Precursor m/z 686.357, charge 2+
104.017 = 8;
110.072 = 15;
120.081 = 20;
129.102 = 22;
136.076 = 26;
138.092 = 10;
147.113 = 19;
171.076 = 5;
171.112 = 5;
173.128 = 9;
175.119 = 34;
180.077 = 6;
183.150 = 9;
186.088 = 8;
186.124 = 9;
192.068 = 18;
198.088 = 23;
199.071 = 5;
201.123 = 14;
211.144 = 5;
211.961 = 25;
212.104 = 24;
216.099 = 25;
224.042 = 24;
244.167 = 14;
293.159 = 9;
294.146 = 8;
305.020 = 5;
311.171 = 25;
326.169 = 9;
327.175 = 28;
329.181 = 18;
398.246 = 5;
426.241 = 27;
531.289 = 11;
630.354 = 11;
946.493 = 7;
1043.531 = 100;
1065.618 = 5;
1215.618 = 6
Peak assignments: 175.119 is y1 +R, 531.289 is y4 +QID, 630.354 is y5 +V, 946.493 is y8 +NMA, 1043.531 is y9 +P, 216.099 is b2 +QS, 329.181 is b3 +L, 426.241 is b4 +P, 198.088 is b2-H2O, 199.071 is b2-NH3, 311.171 is b3-H2O, 171.112 is int AV, 173.128 is int SL-CO, 183.150 is int LP-CO, 201.123 is int SL, 211.144 is int LP, 212.104 is int PN
Candidate: QSLPNMAVQIDR
Estimated confidence: almost certain
Modified residues: none; Share of listed intensity explained: 54%; Backbone bonds with an ion: 6 of 11; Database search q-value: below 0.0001; Measured neutral mass: 1370.699 Da

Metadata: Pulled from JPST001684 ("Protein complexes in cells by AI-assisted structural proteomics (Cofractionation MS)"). The sample originates from Bacillus subtilis subsp. subtilis str. 168. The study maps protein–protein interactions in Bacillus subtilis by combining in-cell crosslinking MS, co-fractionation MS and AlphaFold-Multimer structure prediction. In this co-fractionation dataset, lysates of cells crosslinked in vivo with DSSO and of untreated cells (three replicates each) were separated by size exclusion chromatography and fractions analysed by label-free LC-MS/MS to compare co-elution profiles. Sample details: strain: 168. Digestion was done with trypsin. MS instrument: Q Exactive.